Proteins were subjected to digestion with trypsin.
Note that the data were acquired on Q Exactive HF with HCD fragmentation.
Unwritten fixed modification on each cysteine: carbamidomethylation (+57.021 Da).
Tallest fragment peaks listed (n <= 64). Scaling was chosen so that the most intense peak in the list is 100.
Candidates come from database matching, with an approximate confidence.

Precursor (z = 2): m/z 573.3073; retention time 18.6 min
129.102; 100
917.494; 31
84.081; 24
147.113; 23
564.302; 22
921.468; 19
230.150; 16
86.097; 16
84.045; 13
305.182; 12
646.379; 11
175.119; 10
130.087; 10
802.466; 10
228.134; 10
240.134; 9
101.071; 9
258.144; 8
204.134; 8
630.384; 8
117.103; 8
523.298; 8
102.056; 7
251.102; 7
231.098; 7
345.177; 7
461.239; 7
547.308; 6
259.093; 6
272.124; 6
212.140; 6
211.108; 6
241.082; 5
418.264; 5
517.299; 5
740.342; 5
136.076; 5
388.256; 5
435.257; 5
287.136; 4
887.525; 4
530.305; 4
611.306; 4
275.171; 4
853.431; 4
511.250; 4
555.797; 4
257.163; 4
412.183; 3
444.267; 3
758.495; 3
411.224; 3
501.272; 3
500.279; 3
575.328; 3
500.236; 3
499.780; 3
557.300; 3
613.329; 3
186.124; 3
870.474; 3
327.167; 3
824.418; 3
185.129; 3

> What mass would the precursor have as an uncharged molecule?
(m/z − 1.00728) × 2 = 1144.600 Da.

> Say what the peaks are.
y(1)-H2O 129.102
immonium K-NH3 84.081
y(1) 147.113
prec-H2O²⁺ 564.302
immonium L/I 86.097
immonium E-H2O 84.045
y(1)-NH3 130.087
immonium Q 101.071
y(2)-NH3 258.144
y(5) 630.384
a(1) 102.056
a(2) 231.098
b(2) 259.093
b(2)-H2O 241.082
y(4) 517.299
b(6)-H2O 740.342
y(3) 388.256
y(7)-H2O²⁺ 435.257
y(7) 887.525
b(5)-H2O 611.306
y(2) 275.171
b(7)-H2O 853.431
y(2)-H2O 257.163
y(7)²⁺ 444.267
y(8)-H2O²⁺ 13C 500.279
y(8)-H2O²⁺ 499.780

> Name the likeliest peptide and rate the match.
EEEKLELQK (prob. 99%)

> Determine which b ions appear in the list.
b2.